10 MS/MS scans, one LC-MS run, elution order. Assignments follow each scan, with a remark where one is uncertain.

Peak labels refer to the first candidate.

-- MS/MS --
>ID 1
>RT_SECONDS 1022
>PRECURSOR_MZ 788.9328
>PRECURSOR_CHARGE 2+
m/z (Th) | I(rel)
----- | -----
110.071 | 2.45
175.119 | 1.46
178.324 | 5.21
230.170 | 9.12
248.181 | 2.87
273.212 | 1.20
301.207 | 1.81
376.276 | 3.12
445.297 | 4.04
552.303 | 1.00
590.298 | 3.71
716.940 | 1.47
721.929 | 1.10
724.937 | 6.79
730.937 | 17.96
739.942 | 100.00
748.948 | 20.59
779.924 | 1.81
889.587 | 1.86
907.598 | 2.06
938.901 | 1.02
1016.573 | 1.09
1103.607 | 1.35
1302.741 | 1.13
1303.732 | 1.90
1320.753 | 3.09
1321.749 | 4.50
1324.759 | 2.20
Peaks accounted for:
- y1, 376.276
- b1, 301.207
- b4, 590.298
- y2-H2O, 445.297
- y4-H3PO4, 889.587
- b6-H3PO4, 1016.573
- b7-H3PO4, 1103.607
- b7-H3PO4 2+, 552.303
- a1, 273.212
- precursor-H3PO4 2+, 739.942
- precursor-H2O 2+, 779.924
- cleaved tag, 230.170
Rank 1: [TMT6plex]-ASSDK[TMT6plex]S[Phospho]SK[TMT6plex]
Confidence: more likely than not, 65%
Also possible: [TMT6plex]-ASSDK[TMT6plex]SS[Phospho]K[TMT6plex] (less likely, 30%)
Too few site-determining ions to place the modification firmly.

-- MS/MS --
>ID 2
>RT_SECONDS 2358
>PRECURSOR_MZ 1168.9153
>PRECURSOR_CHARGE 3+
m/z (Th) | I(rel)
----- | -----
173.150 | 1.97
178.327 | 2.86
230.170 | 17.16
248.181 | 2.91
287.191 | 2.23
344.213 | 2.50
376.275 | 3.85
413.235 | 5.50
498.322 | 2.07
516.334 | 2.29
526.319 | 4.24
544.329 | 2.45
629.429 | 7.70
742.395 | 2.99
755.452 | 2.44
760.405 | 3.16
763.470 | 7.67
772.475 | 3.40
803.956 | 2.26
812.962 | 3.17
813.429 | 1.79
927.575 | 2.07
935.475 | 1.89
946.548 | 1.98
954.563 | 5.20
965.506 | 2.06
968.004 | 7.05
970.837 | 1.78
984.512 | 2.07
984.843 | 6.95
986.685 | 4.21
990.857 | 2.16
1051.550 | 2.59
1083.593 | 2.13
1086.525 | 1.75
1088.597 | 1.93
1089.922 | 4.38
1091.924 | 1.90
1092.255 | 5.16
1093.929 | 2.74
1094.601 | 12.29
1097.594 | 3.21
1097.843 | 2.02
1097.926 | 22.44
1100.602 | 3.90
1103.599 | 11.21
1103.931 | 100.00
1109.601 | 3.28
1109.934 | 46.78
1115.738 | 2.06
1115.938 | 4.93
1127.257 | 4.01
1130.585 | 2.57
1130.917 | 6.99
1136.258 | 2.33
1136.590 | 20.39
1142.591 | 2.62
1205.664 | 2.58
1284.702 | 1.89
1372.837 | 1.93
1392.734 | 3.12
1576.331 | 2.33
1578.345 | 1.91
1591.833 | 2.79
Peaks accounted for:
- y1, 376.275
- y3, 629.429
- y4, 986.685
- y5, 1115.738
- b1, 287.191
- b2, 344.213
- b4, 544.329
- b6, 760.405
- y9-H3PO4 2+, 763.470
- y13-H3PO4 2+, 954.563
- b3-H2O, 413.235
- b4-H2O, 526.319
- b6-H2O, 742.395
- b7-H2O, 813.429
- b10-H3PO4, 1086.525
- a4, 516.334
- precursor-H3PO4 3+, 1136.258
- cleaved tag, 230.170
Rank 1: [TMT6plex]-GGSISEAS[Phospho]GEESVPLGDRGS[Phospho]QEK[TMT6plex]PRK[TMT6plex]
Confidence: about even, 40%
Also possible: [TMT6plex]-GGS[Phospho]ISEASGEESVPLGDRGS[Phospho]QEK[TMT6plex]PRK[TMT6plex] (less likely, 20%); [TMT6plex]-GGSIS[Phospho]EASGEESVPLGDRGS[Phospho]QEK[TMT6plex]PRK[TMT6plex] (less likely, 20%); [TMT6plex]-GGSISEASGEES[Phospho]VPLGDRGS[Phospho]QEK[TMT6plex]PRK[TMT6plex] (less likely, 10%)
Too few site-determining ions to place the modification firmly.

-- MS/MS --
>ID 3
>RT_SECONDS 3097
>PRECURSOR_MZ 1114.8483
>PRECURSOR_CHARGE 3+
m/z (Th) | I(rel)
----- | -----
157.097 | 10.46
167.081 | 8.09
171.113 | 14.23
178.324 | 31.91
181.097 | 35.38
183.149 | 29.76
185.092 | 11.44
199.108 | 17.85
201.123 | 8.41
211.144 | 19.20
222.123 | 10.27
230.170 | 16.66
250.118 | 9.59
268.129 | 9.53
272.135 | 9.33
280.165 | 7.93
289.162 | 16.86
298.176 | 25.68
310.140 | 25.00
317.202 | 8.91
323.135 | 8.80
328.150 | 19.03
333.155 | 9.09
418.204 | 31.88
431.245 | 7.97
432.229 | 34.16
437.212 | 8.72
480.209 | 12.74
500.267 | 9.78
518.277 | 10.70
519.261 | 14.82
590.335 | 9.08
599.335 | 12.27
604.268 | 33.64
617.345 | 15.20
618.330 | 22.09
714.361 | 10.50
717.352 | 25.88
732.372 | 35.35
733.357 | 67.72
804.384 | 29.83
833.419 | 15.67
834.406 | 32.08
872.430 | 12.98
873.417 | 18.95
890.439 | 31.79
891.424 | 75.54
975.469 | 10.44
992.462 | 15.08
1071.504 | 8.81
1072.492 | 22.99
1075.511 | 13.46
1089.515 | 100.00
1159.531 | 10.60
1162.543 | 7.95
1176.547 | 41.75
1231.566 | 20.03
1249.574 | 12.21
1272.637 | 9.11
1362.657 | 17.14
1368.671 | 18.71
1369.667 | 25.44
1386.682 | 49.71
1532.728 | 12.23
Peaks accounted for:
- y2, 289.162
- y3, 418.204
- y5, 604.268
- y6, 717.352
- y7, 804.384
- y8, 891.424
- y9, 992.462
- y10, 1089.515
- y11, 1176.547
- y13, 1386.682
- b1, 317.202
- b2, 431.245
- b3, 518.277
- b4, 617.345
- b5, 732.372
- b6, 833.419
- b7, 890.439
- y2-NH3, 272.135
- y10-H2O, 1071.504
- y10-NH3, 1072.492
- y11-NH3, 1159.531
- y13-H2O, 1368.671
- y13-NH3, 1369.667
- b3-H2O, 500.267
- b4-H2O, 599.335
- b5-H2O, 714.361
- b7-H2O, 872.430
- b7-NH3, 873.417
- b11-NH3, 1231.566
- internal PS-CO, 157.097
- internal PS-H2O, 167.081
- internal LG, 171.113
- internal PT-H2O, 181.097
- internal PL-CO, 183.149
- internal PS, 185.092
- internal PT, 199.108
- internal SL, 201.123
- internal PL, 211.144
- internal PLS-H2O, 280.165
- internal PLS, 298.176
- internal PTE-H2O, 310.140
- internal PTE, 328.150
- cleaved tag, 230.170
Rank 1: [TMT6plex]-SNSVDTGPSSSLST[Phospho]PTEPLSPTSSLGEERN
Confidence: less likely, 25%
Also possible: [TMT6plex]-SNSVDTGPS[Phospho]SSLSTPTEPLSPTSSLGEERN (less likely, 20%); [TMT6plex]-SNSVDTGPSS[Phospho]SLSTPTEPLSPTSSLGEERN (less likely, 20%); [TMT6plex]-SNSVDTGPSSSLS[Phospho]TPTEPLSPTSSLGEERN (less likely, 15%)
Too few site-determining ions to place the modification firmly.

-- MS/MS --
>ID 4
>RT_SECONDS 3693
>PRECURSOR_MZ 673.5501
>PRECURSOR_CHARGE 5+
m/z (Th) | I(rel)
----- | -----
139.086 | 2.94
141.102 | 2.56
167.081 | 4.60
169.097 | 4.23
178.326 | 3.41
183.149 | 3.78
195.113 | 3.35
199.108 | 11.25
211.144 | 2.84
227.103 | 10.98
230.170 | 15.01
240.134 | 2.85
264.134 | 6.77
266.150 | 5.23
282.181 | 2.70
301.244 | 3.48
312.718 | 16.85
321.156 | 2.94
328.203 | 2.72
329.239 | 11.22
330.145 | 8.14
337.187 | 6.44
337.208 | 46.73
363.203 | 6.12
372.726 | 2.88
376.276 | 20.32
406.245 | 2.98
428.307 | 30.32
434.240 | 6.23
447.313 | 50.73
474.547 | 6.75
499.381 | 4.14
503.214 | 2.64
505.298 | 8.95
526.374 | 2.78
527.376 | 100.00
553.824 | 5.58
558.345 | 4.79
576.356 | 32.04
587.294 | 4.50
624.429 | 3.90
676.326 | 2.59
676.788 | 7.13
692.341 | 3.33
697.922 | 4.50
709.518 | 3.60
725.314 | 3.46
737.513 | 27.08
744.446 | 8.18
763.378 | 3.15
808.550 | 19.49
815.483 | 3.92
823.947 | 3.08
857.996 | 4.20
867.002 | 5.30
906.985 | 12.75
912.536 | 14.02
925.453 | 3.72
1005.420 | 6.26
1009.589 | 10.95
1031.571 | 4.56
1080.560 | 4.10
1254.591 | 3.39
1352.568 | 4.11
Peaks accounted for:
- y1, 376.276
- y2, 447.313
- y3, 576.356
- y4 2+, 337.208
- y5, 744.446
- y5 2+, 372.726
- y6, 815.483
- y7, 912.536
- y8, 1009.589
- y8 2+, 505.298
- y9 2+, 553.824
- b1, 329.239
- b2, 428.307
- b3, 527.376
- b4, 624.429
- b5, 737.513
- b6, 808.550
- b13 2+, 823.947
- y3-H2O, 558.345
- y4-H2O 2+, 328.203
- b11-H3PO4 2+, 697.922
- b15-H3PO4 2+, 906.985
- b18-H3PO4 2+, 1080.560
- a1, 301.244
- a3, 499.381
- a5, 709.518
- internal AP-CO, 141.102
- internal AP, 169.097
- internal PI-CO, 183.149
- internal PP, 195.113
- internal PT, 199.108
- internal PI, 211.144
- internal PE, 227.103
- internal PAA, 240.134
- internal PPA, 266.150
- internal PIA, 282.181
- internal PPAA, 337.187
- internal PPPA, 363.203
- internal PPPAA, 434.240
- cleaved tag, 230.170
Rank 1: [TMT6plex]-VVVPIAPTYRS[Phospho]PGPS[Phospho]PYSPPPAAPEAK[TMT6plex]
Confidence: about even, 45%
Also possible: [TMT6plex]-VVVPIAPTYRS[Phospho]PGPSPYS[Phospho]PPPAAPEAK[TMT6plex] (less likely, 30%); [TMT6plex]-VVVPIAPT[Phospho]YRSPGPS[Phospho]PYSPPPAAPEAK[TMT6plex] (less likely, 10%); [TMT6plex]-VVVPIAPTYRS[Phospho]PGPSPY[Phospho]SPPPAAPEAK[TMT6plex] (less likely, 5%)
Too few site-determining ions to place the modification firmly.

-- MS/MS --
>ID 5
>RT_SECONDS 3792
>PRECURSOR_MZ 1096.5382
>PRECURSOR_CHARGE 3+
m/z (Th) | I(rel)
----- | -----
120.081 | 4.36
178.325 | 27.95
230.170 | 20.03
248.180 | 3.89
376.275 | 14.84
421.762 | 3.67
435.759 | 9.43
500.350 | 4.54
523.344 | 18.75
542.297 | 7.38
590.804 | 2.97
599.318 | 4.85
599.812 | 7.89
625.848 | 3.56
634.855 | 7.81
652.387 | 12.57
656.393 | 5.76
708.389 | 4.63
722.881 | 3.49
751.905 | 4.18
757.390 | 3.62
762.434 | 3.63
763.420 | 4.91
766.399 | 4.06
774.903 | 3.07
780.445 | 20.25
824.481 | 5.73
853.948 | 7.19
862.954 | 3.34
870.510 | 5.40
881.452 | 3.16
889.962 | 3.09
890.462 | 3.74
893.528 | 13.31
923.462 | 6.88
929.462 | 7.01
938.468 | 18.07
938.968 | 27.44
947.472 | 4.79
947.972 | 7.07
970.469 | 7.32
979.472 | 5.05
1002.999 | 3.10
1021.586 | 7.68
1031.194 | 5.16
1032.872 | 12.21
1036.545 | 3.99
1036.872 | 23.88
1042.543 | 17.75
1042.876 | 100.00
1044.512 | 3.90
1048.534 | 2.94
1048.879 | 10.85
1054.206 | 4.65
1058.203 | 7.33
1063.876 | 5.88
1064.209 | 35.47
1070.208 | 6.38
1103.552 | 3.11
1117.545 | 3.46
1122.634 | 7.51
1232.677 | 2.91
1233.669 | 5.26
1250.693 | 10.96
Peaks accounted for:
- y1, 376.275
- y2, 523.344
- y3, 652.387
- y4, 780.445
- y5, 893.528
- y6, 1021.586
- y7, 1122.634
- y8, 1250.693
- y8 2+, 625.848
- y13 2+, 947.472
- b6, 870.510
- b6 2+, 435.759
- y4-H2O, 762.434
- y4-NH3, 763.420
- y8-H2O, 1232.677
- y8-NH3, 1233.669
- y13-H2O 2+, 938.468
- b9-H3PO4 2+, 542.297
- b10-H3PO4 2+, 599.318
- b16-H3PO4 2+, 970.469
- precursor-H3PO4 3+, 1063.876
- immonium F, 120.081
- cleaved tag, 230.170
- y13-H2O 2+ isotope, 938.968
- y13 2+ isotope, 947.972
Rank 1: [TMT6plex]-RRAGAEGSS[Phospho]NVFSM[Oxidation]FDQTQIQEFK[TMT6plex]
Confidence: about even, 55%
Also possible: [TMT6plex]-RRAGAEGS[Phospho]SNVFSM[Oxidation]FDQTQIQEFK[TMT6plex] (about even, 40%)
Too few site-determining ions to place the modification firmly.

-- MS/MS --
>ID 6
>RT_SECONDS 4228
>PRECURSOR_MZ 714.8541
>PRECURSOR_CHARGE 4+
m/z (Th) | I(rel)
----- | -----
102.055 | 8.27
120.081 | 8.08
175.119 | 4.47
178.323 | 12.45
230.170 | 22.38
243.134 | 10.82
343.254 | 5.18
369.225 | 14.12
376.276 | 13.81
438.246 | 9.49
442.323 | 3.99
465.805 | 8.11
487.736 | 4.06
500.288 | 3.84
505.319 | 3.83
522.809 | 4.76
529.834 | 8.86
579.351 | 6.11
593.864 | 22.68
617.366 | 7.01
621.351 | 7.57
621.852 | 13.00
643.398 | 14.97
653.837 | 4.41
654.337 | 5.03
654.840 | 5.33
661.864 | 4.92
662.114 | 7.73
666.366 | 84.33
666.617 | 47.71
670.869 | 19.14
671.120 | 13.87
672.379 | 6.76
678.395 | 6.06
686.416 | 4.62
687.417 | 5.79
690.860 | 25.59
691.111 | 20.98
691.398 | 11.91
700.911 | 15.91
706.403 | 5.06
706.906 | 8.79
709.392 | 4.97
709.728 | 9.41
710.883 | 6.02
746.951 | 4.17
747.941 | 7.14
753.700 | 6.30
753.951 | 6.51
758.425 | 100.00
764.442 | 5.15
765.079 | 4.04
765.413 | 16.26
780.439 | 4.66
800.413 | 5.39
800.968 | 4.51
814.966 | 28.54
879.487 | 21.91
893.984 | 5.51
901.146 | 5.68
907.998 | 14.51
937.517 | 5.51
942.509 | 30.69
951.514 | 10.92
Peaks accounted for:
- y1, 175.119
- y3, 369.225
- b1, 343.254
- b6 2+, 500.288
- b8 2+, 621.351
- b10 2+, 706.403
- y4-H3PO4, 438.246
- immonium E, 102.055
- immonium F, 120.081
- cleaved tag, 230.170
Rank 1: [TMT6plex]-LRLEEELELGFSAS[Phospho]PPSRS[Phospho]PPR
Confidence: about even, 40%
Also possible: [TMT6plex]-LRLEEELELGFSASPPS[Phospho]RS[Phospho]PPR (less likely, 30%); [TMT6plex]-LRLEEELELGFS[Phospho]ASPPSRS[Phospho]PPR (less likely, 10%); [TMT6plex]-LRLEEELELGFSAS[Phospho]PPS[Phospho]RSPPR (less likely, 10%)
Too few site-determining ions to place the modification firmly.

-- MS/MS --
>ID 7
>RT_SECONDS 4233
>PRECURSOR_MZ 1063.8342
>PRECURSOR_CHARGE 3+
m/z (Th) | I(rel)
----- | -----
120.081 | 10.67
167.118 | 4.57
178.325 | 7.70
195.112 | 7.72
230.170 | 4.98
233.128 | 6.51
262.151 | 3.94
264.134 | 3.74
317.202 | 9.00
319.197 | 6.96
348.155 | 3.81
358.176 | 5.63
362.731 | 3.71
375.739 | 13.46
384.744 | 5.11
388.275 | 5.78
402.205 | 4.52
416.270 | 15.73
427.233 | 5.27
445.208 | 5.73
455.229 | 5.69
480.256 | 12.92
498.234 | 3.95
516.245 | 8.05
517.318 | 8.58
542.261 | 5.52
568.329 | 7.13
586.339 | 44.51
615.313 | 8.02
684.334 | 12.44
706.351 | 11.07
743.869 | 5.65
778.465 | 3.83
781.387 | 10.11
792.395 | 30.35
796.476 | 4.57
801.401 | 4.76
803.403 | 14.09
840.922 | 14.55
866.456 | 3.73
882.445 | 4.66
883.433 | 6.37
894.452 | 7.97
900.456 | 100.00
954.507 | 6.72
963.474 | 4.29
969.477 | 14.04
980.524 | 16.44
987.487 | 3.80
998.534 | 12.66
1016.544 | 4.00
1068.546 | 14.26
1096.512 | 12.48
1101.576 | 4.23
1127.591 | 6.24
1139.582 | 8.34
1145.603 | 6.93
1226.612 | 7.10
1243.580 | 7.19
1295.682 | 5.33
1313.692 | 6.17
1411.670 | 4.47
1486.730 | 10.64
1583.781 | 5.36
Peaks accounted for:
- y2, 262.151
- y4, 480.256
- y6, 706.351
- y7, 803.403
- y7 2+, 402.205
- y8, 900.456
- b1, 317.202
- b2, 416.270
- b3, 517.318
- b6, 894.452
- b8, 1096.512
- b9, 1243.580
- b11, 1411.670
- y8-H2O, 882.445
- y8-NH3, 883.433
- y9-H3PO4, 969.477
- y10-H3PO4, 1068.546
- y11-H3PO4, 1139.582
- y12-H3PO4, 1226.612
- y14-H3PO4, 1486.730
- y14-H3PO4 2+, 743.869
- y15-H3PO4, 1583.781
- y15-H3PO4 2+, 792.395
- y16-H3PO4 2+, 840.922
- b4-H3PO4, 586.339
- b6-H3PO4, 796.476
- b7-H2O, 963.474
- b8-H3PO4, 998.534
- b9-H3PO4, 1145.603
- b11-H3PO4, 1313.692
- a2, 388.275
- a6, 866.456
- internal PP-CO, 167.118
- internal PP, 195.112
- internal PYS, 348.155
- internal PPY, 358.176
- internal PPYS, 445.208
- internal PPPY, 455.229
- internal PPYSA, 516.245
- internal PPPYS, 542.261
- internal PPYSAV, 615.313
- immonium F, 120.081
- cleaved tag, 230.170
Rank 1: [TMT6plex]-SVTS[Phospho]PISDFPAPPPYSAVS[Phospho]PPPEAFSR
Confidence: almost certain, 99%
Error: +3.0 ppm

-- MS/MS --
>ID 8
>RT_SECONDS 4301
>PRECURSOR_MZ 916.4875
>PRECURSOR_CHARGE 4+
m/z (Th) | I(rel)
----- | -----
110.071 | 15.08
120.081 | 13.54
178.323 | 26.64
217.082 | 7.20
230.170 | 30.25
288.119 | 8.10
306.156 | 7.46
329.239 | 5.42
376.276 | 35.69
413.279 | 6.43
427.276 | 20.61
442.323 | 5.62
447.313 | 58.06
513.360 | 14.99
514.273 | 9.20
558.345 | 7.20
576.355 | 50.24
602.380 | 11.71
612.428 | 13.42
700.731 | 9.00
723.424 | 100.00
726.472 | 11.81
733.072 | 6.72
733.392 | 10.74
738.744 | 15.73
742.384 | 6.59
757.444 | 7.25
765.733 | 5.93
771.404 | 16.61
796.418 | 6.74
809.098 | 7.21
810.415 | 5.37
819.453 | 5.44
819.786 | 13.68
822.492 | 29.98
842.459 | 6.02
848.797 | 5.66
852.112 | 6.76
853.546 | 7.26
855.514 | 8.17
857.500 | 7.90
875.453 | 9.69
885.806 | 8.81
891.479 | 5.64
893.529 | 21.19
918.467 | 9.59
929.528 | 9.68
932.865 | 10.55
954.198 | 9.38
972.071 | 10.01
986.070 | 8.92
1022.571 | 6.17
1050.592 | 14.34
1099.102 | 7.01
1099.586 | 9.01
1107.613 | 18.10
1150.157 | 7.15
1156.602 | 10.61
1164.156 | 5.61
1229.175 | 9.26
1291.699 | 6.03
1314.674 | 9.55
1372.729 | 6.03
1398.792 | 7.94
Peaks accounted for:
- y1, 376.276
- y2, 447.313
- y3, 576.355
- y4, 723.424
- y5, 822.492
- y6, 893.529
- y7, 1022.571
- y11 2+, 733.392
- b6, 853.546
- b6 2+, 427.276
- b9 2+, 602.380
- b19 2+, 1099.586
- b20 2+, 1156.602
- b20 3+, 771.404
- b21 3+, 809.098
- b22 3+, 852.112
- y3-H2O, 558.345
- b13-H3PO4 2+, 757.444
- b15-H3PO4 2+, 857.500
- b17-H3PO4 2+, 929.528
- b18-H3PO4 2+, 986.070
- b19-H3PO4 2+, 1050.592
- b20-H3PO4 2+, 1107.613
- b21-H3PO4 2+, 1164.156
- internal ES, 217.082
- internal SEA, 288.119
- immonium F, 120.081
- cleaved tag, 230.170
Rank 1: [TMT6plex]-ARVPTVPPRPGSS[Phospho]LSGSIENLESEAVFEAK[TMT6plex]
Confidence: about even, 50%
Also possible: [TMT6plex]-ARVPTVPPRPGS[Phospho]SLSGSIENLESEAVFEAK[TMT6plex] (about even, 40%)
Too few site-determining ions to place the modification firmly.

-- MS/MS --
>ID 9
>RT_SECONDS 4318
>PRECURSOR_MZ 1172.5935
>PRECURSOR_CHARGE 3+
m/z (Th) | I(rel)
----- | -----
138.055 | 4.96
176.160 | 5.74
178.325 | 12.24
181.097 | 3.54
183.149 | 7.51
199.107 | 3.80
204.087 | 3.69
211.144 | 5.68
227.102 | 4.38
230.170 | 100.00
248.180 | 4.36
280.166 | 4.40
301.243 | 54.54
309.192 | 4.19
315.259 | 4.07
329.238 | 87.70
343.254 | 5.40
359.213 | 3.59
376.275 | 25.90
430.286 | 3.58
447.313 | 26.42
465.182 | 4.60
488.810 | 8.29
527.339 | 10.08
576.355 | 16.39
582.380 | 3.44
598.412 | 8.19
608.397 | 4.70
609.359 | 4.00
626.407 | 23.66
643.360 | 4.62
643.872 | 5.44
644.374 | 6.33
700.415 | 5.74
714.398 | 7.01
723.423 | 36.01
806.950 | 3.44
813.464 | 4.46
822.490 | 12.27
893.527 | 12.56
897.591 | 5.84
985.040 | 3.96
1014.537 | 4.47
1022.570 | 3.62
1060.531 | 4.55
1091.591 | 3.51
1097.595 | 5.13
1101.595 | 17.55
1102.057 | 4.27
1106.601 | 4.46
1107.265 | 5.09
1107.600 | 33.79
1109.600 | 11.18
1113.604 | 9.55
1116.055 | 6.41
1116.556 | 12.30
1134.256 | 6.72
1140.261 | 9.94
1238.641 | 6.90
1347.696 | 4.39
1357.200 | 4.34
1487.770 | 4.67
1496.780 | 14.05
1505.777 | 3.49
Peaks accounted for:
- y1, 376.275
- y2, 447.313
- y3, 576.355
- y4, 723.423
- y5, 822.490
- y6, 893.527
- y7, 1022.570
- y8, 1109.600
- y9, 1238.641
- b1, 329.238
- b3, 527.339
- b4, 626.407
- b7 2+, 488.810
- b10 2+, 609.359
- y2-NH3, 430.286
- y3-NH3 2+, 280.166
- y8-H2O, 1091.591
- b4-H2O, 608.397
- b11-H3PO4 2+, 643.872
- b12-H3PO4 2+, 700.415
- a1, 301.243
- a4, 598.412
- internal PT-H2O, 181.097
- internal PT, 199.107
- cleaved tag, 230.170
- b11-H3PO4 2+ isotope, 644.374
Rank 1: [TMT6plex]-VPTVPPRPGSS[Phospho]LSGS[Phospho]IENLESEAVFEAK[TMT6plex]
Confidence: about even, 50%
Also possible: [TMT6plex]-VPTVPPRPGSS[Phospho]LS[Phospho]GSIENLESEAVFEAK[TMT6plex] (less likely, 35%); [TMT6plex]-VPTVPPRPGS[Phospho]SLSGS[Phospho]IENLESEAVFEAK[TMT6plex] (less likely, 5%); [TMT6plex]-VPTVPPRPGS[Phospho]SLS[Phospho]GSIENLESEAVFEAK[TMT6plex] (less likely, 5%)
Too few site-determining ions to place the modification firmly.

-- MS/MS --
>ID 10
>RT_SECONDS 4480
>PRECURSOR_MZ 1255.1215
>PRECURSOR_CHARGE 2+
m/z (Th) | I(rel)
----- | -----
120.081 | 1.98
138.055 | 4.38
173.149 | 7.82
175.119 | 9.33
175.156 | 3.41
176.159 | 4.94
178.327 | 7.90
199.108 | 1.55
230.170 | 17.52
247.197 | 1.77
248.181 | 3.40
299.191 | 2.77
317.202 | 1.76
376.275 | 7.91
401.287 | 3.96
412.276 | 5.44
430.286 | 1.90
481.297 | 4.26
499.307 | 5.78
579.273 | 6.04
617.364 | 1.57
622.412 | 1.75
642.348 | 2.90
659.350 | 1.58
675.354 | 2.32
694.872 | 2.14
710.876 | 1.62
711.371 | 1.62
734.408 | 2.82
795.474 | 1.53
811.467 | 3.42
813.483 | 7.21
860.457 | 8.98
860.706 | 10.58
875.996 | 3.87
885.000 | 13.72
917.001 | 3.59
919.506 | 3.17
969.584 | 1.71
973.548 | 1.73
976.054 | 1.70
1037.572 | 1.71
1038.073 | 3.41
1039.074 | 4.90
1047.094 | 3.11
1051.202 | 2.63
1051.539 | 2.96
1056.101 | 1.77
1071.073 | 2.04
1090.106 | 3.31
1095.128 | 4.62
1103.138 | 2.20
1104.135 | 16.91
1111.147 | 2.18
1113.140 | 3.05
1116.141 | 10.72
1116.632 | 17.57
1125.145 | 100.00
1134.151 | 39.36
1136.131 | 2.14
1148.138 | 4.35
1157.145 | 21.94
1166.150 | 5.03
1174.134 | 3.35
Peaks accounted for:
- y1, 175.119
- y3, 401.287
- y5, 617.364
- y7, 813.483
- y8, 969.584
- b1, 317.202
- b2, 430.286
- y7-H2O, 795.474
- b2-H2O, 412.276
- b3-H3PO4, 499.307
- b3-H2O, 579.273
- cleaved tag, 230.170
Rank 1: [TMT6plex]-SLS[Phospho]PTY[Phospho]IELM[Oxidation]RPVSELIR
Confidence: about even, 50%
Also possible: [TMT6plex]-SLS[Phospho]PT[Phospho]YIELM[Oxidation]RPVSELIR (less likely, 15%); [TMT6plex]-S[Phospho]LS[Phospho]PTYIELM[Oxidation]RPVSELIR (less likely, 10%); [TMT6plex]-S[Phospho]LSPTY[Phospho]IELM[Oxidation]RPVSELIR (less likely, 5%)
Too few site-determining ions to place the modification firmly.

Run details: Organism: Mus musculus. Tissue proteins extracted, trypsin digested, TMT 10-plex labeled and pooled; acetyl-lysine immunoaffinity enrichment, then TiO2 phosphopeptide enrichment of flow-through; 2D nanoLC-MS/MS on Dionex UltiMate 3000 with Orbitrap Fusion Lumos, MS2 quantification. The sample: strain: C57BL/6J; material: quadriceps muscle; extract: TiO2 phosphopeptide enrichment (acetyl-lysine flow-through); sex: male; mixed groups: young, aged, aged + Corylin, pooled reference. The sample was digested using trypsin. Measured on Orbitrap Fusion Lumos.